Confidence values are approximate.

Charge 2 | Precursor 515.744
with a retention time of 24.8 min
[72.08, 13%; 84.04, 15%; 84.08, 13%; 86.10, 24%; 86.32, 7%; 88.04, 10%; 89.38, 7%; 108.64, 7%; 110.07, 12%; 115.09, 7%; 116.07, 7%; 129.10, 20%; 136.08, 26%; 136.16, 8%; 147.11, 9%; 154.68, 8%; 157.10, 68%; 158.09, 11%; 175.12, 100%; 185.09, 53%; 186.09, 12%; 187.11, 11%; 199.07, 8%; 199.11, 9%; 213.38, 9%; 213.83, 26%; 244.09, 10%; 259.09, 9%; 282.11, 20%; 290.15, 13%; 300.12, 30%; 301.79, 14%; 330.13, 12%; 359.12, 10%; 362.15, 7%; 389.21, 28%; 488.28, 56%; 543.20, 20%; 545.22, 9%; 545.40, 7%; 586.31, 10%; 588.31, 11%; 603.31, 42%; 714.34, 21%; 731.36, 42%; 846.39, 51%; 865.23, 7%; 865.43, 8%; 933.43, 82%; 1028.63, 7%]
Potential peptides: {"PSDQDVVDR": "confident"}
Molecular formula: C41H67N13O18; Protein: Rod outer segment membrane protein 1 (Rom1, P32958); Position in protein: 190-198; Taxon: Mus musculus; Termini: one end was not made by the enzyme
Identified fragments: 72.08 = Imm-V | 84.04 = Imm-Q-NH3 | 88.04 = Imm-D | 157.10 = a2 | 158.09 = y1-NH3 | 175.12 = y1 | 185.09 = b2 | 244.09 = int DQ | 282.11 = b3-H2O | 290.15 = y2 | 300.12 = b3 | 359.12 = int DQD | 389.21 = y3 | 488.28 = y4 | 543.20 = b5 | 603.31 = y5 | 714.34 = y6-NH3 | 731.36 = y6 | 846.39 = y7 | 933.43 = y8

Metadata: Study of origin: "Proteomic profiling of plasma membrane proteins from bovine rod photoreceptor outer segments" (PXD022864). The study's record names Bos taurus and Mus musculus. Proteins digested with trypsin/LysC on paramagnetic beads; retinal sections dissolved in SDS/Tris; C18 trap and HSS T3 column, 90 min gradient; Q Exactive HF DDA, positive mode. Recorded for this sample: material: retina serial section; section number: 4. Digestion enzyme: trypsin. The mass spectrometer used was Q Exactive HF, with HCD as the fragmentation method.